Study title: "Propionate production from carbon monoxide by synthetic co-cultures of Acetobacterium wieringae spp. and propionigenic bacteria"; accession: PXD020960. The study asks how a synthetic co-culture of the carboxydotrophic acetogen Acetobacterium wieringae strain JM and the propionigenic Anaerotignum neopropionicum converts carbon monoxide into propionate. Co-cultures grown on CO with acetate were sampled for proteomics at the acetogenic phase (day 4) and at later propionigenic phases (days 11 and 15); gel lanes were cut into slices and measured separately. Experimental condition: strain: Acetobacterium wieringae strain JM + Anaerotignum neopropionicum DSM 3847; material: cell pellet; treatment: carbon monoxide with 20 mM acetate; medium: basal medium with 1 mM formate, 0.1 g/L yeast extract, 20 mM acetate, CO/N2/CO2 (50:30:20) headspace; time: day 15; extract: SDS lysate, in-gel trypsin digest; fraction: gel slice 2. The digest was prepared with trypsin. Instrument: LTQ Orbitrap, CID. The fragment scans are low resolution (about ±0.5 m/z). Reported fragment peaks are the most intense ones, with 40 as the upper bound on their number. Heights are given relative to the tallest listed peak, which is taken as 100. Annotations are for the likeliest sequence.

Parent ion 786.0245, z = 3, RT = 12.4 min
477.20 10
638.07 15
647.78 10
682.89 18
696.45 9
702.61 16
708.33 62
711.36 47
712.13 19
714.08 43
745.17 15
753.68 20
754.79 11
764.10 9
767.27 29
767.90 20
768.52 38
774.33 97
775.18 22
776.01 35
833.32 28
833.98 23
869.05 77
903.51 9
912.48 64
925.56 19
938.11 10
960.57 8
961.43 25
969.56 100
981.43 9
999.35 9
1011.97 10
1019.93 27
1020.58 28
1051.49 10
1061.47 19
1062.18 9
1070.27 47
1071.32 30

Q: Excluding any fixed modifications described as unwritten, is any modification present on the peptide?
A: No, nothing to report.

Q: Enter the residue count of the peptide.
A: It has 23 residues.

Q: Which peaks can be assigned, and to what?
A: 682.89 y13++, 711.36 y14++, 714.08 y21+++ or b21+++, 776.01 y15++, 833.32 y16++, 869.05 y17++, 903.51 b18++ or y18-H2O++, 912.48 y18++, 969.56 y19++, 1019.93 y20++, 1070.27 b21++ or y21++

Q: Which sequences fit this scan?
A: SETTNSADEGPEGESDKAPVHAK (confidence 99%)

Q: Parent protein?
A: DNA-directed DNA polymerase (dnaX_2, A0A1F2PGT6, Acetobacterium wieringae), residues 437 to 459 (not unique: other genes encoding it, 1).

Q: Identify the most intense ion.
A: m/z 969.56 is assigned as y19++, that is, the last 19 residues (NSADEGPEGESDKAPVHAK), charge 2+.